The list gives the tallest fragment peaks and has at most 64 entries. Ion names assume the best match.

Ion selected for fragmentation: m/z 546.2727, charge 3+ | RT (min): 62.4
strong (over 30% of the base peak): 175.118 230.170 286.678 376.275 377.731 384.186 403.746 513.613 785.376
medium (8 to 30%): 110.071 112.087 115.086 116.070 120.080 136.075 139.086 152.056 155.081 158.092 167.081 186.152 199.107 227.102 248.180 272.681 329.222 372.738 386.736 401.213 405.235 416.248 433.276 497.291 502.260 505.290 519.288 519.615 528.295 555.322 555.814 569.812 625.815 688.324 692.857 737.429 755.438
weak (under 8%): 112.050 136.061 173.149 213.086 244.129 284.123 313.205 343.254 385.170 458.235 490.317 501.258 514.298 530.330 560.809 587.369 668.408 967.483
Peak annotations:
- y1 +R, 175.118
- y3 +PE, 401.213
- y4 +T, 502.260
- y6 +GE, 688.324
- y7 +P, 785.376
- b1 +[TMT6plex]-W, 416.248
- b2++ +R, 286.678
- y1-NH3, 158.092
- y3-NH3, 384.186
- y9-H3PO4, 967.483
- b2-NH3, 555.322
- b3-NH3, 668.408
- b4-H3PO4++, 377.731
- b7-H3PO4++, 519.288
- b8-H3PO4++, 569.812
- parent-H3PO4+++, 513.613
- int PG, 155.081
- int TP, 199.107
- int PE, 227.102
- int PGE, 284.123
- int PGET, 385.170
- immonium R-NH3, 112.087
- tag ion, 230.170
Best match: [TMT6plex]-WRLS[Phospho]PGETPER [confident]
Chemical formula: C66[13C]4H111N19[15N]O23P
Monoisotopic mass: 1635.7973 Da
Precursor mass error: -0.6 ppm
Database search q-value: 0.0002
Observed mass: 1635.796 Da

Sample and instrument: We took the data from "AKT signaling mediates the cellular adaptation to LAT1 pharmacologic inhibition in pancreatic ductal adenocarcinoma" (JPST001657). The sample material stems from Homo sapiens. The digestion used trypsin. Acquisition instrument: Q Exactive.